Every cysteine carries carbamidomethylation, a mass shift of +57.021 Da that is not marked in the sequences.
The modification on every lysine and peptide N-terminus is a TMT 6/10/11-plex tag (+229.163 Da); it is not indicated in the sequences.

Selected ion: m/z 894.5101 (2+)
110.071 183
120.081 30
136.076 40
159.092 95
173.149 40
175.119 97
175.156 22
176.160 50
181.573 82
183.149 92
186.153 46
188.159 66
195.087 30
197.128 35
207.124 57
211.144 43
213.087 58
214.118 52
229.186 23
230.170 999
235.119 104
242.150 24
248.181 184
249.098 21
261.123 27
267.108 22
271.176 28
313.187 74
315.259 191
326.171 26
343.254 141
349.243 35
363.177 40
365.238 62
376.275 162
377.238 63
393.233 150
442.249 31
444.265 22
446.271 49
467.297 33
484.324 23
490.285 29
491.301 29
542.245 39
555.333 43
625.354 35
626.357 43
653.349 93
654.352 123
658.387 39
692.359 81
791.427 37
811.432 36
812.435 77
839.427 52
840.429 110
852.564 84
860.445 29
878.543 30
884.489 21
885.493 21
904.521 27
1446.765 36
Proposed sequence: IPDLTDVNSIDK
Confidence: 90%
Elemental formula: C73[13C]8H136N16[15N]2O26; Mass error: -1.4 ppm; Explained intensity: 34%; Protein: Gamma-aminobutyric acid receptor subunit beta-1 (Gabrb1, P50571); Order not shown by the fragments: P2-D3, L4-D6, V7-I10
Peak labels:
ion	m/z
cleaved tag	230.170
a1+	315.259
b1+	343.254
y1+	376.275
y2+	491.301
b3+	555.333
b6+	884.489
b6+ 13C	885.493
y6+	904.521

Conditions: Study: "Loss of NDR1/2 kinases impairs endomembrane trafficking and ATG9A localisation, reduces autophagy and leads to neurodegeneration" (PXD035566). The sample originates from Mus musculus. The study asks how loss of the kinases NDR1 and NDR2 in neurons affects brain proteostasis, endocytosis and autophagy. Hippocampi from five neuron-specific Ndr1/2 double knockout mice and five control littermates at postnatal day 20 were TMT 10-plex labelled and analysed for total proteome and phosphoproteome. Only two runs are deposited: one high-pH fraction of the total proteome acquired with two fragmentation methods. The sample: strain: C57BL/6J background; material: hippocampus; time: postnatal day 20; extract: total proteome (phospho-enrichment flow-through), high-pH reversed-phase fraction; tmt mix: 5 control and 5 Ndr1/2 double knockout hippocampi; fraction: high-pH fraction 4. Proteins were cut into peptides with trypsin. Instrument: Orbitrap Eclipse; fragmentation: HCD.